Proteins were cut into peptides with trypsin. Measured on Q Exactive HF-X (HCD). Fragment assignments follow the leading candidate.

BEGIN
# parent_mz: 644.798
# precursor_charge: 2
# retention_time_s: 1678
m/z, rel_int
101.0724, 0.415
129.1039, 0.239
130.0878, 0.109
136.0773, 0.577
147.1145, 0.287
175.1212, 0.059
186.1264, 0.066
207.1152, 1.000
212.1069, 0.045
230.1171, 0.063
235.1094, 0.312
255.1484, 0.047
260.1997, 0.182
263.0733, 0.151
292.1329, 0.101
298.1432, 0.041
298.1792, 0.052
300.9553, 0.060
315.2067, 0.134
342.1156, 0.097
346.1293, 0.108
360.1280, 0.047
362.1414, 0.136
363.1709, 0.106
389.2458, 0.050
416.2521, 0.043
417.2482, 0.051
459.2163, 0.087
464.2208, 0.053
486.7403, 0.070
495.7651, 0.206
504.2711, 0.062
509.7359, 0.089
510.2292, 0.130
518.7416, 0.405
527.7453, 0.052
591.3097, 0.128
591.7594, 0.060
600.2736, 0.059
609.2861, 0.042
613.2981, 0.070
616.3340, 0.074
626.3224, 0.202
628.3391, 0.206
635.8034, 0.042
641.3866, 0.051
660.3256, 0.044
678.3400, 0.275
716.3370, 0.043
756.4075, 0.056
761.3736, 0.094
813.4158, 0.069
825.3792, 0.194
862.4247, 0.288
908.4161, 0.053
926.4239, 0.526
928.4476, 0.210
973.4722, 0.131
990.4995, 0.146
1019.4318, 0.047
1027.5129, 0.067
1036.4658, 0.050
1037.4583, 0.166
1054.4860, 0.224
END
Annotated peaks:
101.0724 → Q immonium
129.1039 → y1-H2O
130.0878 → y1-NH3
136.0773 → Y immonium
147.1145 → y1
207.1152 → a2
212.1069 → int(QT-H2O)
230.1171 → int(QT)
235.1094 → b2
260.1997 → y2
292.1329 → int(YQ)
363.1709 → b3
389.2458 → y3
464.2208 → b4
504.2711 → y4
518.7416 → y9-H2O^2
527.7453 → y9^2
591.3097 → y5
600.2736 → y10-H2O^2
609.2861 → y10^2
660.3256 → y6-H2O
678.3400 → y6
761.3736 → y7-CH4SO
825.3792 → y7
862.4247 → y8-CH4SO
908.4161 → y8-H2O
926.4239 → y8
1036.4658 → y9-H2O
1037.4583 → y9-NH3
1054.4860 → y9
Best candidate: AYQTM(+15.99)SSDEIK
Match probability: 99%
Modified residues: oxidation on M5 | Monoisotopic mass: 1287.5653 Da | Organism: Leuconostoc gelidum | Measured neutral mass: 1287.581 Da | Stretches of unproven order: none
Looks chimeric with: M(+15.99)DVDANPDTPAK/2 at m/z 645.30, with b2 263.0733, y3 315.2067, b3 362.1414, y4 416.2521, y6 628.3391, y8 813.4158, y9 928.4476, y10 1027.5129